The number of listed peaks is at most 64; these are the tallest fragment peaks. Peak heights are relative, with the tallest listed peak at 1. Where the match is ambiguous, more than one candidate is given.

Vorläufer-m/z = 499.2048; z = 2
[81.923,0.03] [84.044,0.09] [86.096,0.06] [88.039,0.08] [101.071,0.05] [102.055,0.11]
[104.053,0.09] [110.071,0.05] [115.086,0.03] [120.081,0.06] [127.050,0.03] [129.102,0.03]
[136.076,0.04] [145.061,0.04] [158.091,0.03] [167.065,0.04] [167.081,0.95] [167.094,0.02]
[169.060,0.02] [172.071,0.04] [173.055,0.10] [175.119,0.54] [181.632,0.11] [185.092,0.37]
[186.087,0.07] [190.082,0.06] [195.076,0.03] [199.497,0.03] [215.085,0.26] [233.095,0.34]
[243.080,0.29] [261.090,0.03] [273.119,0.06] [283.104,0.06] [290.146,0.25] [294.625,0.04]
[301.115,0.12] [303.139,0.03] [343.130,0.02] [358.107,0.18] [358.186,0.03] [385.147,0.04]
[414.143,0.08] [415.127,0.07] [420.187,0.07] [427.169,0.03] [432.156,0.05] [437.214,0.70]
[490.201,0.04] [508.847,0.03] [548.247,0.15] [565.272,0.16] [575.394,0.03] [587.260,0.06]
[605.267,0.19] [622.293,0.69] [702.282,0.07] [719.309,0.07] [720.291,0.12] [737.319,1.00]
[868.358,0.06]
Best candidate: EMDGQFDR
Estimated probability: 99%
Alternatives: -
Chemical formula: C40H60N12O16S
Backbone bonds with an ion: 7 of 7
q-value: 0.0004
Source protein: Phosphoribulokinase, chloroplastic (At1g32060, P25697)
Location: 318-325
Order not fixed by the main ion series: none
Explained peaks: y(1) 175.119, y(2) 290.146, y(3) 437.214, y(4) 565.272, y(5) 622.293, y(6) 737.319, y(7) 868.358, b(2) 261.090, y(1)-NH3 158.091, y(2)-NH3 273.119, y(3)-NH3 420.187, y(4)-NH3 548.247, y(5)-NH3 605.267, y(5)-NH3++ 303.139, y(6)-H2O 719.309, y(6)-NH3 720.291, b(2)-H2O 243.080, b(3)-H2O 358.107, b(4)-H2O 415.127, a(1) 102.055, a(2) 233.095, parent-H2O++ 490.201, int DG-CO 145.061, int DG 173.055, int GQ 186.087, int DGQ 301.115, int MDGQ 432.156, imm. E-H2O 84.044, imm. D 88.039, imm. Q 101.071, imm. M 104.053, imm. F 120.081

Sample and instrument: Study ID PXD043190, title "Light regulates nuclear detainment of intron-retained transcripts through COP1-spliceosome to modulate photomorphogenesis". Sample species: Arabidopsis thaliana. Experimental condition: genotype: DCS2 overexpression (YFP tag); treatment: immunoprecipitation bait DCS2 (YFP tag). The protease used was trypsin. Setup: Orbitrap Fusion, HCD.